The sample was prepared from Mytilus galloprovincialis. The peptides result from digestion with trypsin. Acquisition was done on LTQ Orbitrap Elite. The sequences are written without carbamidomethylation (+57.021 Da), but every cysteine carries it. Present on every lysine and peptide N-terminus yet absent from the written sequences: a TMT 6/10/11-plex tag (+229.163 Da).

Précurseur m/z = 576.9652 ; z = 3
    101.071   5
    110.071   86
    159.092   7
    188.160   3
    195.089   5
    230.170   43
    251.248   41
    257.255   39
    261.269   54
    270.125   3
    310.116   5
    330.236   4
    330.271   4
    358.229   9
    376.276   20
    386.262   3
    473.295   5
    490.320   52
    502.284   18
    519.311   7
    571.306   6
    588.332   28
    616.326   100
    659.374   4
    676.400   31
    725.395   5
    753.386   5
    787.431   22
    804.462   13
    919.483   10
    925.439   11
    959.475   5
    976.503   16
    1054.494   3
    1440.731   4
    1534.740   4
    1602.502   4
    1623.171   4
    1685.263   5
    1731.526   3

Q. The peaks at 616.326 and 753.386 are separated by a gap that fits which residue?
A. Observed 137.060, residue mass 137.059, matched to histidine (H).

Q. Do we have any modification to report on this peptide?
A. Nope.

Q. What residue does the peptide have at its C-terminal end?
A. Lysine (K)

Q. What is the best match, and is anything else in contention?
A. QSGNHGDQWNK 0.99

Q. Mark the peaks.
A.
101.071 → imm Q
110.071 → imm H
159.092 → imm W
195.089 → int. HG
230.170 → tag ion
310.116 → int. HGD
330.236 → a1
358.229 → b1
376.276 → y1
473.295 → y2-17
490.320 → y2
502.284 → b3
588.332 → a4
616.326 → b4
659.374 → y3-17
676.400 → y3
725.395 → a5
753.386 → b5
787.431 → y4-17
804.462 → y4
919.483 → y5
925.439 → b7
959.475 → y6-17
976.503 → y6

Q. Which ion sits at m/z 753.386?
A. mz=753.386; ion=b5; description=the first 5 residues (QSGNH), charge 1+

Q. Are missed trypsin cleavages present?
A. There are none.

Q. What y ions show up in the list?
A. y1, y2, y3, y4, y5 and y6.